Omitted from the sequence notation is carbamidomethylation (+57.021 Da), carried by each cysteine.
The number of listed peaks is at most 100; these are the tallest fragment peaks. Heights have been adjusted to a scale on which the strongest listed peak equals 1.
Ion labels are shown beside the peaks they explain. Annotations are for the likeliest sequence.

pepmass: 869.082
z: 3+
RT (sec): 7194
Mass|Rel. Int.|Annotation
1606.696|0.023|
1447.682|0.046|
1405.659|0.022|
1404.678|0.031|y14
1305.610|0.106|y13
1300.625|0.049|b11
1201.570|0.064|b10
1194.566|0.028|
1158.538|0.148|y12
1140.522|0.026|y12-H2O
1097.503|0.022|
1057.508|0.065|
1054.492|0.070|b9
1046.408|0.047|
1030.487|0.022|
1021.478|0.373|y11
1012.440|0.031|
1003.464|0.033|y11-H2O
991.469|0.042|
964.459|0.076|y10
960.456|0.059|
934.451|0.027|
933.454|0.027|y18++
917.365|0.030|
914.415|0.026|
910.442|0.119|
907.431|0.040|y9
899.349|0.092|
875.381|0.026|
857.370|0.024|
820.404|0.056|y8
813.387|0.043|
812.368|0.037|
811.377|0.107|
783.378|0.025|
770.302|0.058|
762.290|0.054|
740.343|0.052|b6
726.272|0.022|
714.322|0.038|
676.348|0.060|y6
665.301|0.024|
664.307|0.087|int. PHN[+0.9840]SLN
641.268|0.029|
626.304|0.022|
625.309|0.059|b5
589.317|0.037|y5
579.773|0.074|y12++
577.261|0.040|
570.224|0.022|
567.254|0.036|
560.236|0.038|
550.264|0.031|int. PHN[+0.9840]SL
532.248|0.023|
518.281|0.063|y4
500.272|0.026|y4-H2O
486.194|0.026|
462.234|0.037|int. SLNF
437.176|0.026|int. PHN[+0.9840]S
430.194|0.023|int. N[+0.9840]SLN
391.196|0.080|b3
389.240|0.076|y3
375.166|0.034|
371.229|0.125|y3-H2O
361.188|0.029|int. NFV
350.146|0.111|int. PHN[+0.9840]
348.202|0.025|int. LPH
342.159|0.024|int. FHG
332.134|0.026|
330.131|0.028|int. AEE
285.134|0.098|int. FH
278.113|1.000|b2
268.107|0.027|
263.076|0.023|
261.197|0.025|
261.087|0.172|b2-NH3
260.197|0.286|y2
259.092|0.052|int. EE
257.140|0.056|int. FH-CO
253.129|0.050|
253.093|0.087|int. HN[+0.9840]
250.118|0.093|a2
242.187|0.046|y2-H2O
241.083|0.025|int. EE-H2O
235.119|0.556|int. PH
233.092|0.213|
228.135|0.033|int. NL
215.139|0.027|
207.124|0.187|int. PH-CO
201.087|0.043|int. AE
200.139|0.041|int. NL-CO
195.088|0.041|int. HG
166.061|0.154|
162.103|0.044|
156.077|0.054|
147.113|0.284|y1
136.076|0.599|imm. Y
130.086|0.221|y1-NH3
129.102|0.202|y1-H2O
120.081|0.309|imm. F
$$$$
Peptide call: YNLPHN[+0.9840]SLNFVFHGGSGSSAEEIK - probable, 95%
PTMs: deamidation on N6 | Elemental formula: C116H169N31O38 | Protein: Fructose-bisphosphate aldolase (fbaA, B4EUH9) | Position in protein: 253-276

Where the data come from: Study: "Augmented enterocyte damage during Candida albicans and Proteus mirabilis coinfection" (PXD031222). The study covers Candida albicans and Proteus mirabilis HI4320. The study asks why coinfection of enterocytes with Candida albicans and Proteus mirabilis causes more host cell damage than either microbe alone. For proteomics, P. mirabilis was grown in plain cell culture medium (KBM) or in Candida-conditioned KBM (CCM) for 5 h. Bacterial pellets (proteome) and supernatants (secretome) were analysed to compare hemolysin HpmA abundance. Sample details: strain: HI4320; medium: KBM cell culture medium; treatment: none (unconditioned medium); time: 5 h. Digestion protease: trypsin. MS used: Q Exactive HF.